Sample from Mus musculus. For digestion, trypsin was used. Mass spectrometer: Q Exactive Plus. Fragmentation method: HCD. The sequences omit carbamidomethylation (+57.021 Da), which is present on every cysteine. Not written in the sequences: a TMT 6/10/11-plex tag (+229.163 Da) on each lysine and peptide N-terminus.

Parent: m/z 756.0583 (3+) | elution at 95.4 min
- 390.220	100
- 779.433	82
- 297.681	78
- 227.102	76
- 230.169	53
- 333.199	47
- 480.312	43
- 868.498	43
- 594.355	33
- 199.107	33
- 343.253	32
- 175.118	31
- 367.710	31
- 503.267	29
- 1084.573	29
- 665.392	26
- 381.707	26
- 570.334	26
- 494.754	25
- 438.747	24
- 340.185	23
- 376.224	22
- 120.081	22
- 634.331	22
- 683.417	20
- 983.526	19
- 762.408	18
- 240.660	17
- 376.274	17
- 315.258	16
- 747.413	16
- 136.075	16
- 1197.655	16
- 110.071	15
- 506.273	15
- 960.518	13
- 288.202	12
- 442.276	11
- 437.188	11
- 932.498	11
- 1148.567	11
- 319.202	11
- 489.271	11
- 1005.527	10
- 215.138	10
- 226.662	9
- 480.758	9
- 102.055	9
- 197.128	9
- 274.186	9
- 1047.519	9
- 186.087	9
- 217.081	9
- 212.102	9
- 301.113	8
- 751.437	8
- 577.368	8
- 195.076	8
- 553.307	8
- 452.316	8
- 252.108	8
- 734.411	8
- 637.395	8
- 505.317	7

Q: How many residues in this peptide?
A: Number of residues: 18.

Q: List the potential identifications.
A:
- IHNANPELTDGQIQAM(+15.99)LR, very high

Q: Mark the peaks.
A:
390.220,b5^2
779.433,b5
297.681,b3^2
227.102,int(PE)
230.169,tag ion
333.199,b4^2
480.312,b2
868.498,y8-64
594.355,b3
199.107,int(PE-28)
343.253,b1
175.118,y1
503.267,b7^2
1084.573,y10-64
665.392,b4
381.707,b5-17^2
570.334,y5-64
494.754,b7-17^2
438.747,b6^2
340.185,int(PEL)
634.331,y5
683.417,y6-64
983.526,y9-64
762.408,b5-17
240.660,b2^2
315.258,a1
747.413,y6
1197.655,y11-64
110.071,immonium H
506.273,y4
288.202,y2
442.276,y4-64
437.188,int(HNAN)
932.498,y8
1148.567,y10
1005.527,b7
215.138,int(LT)
102.055,immonium E
197.128,int(LT-18)
1047.519,y9
186.087,int(NA)
217.081,int(TD)
212.102,int(NP)
301.113,int(DGQ)
751.437,a5
452.316,a2
252.108,int(HN)
637.395,a4

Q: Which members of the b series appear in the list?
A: b1, b2, b3, b4, b5, b6 and b7.

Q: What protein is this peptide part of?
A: Acetyl-CoA carboxylase 1 (Acaca, Q5SWU9), residues 2231 to 2248.

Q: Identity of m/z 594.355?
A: Peak m/z 594.355 -> b3: the first 3 residues (IHN), charge 1+.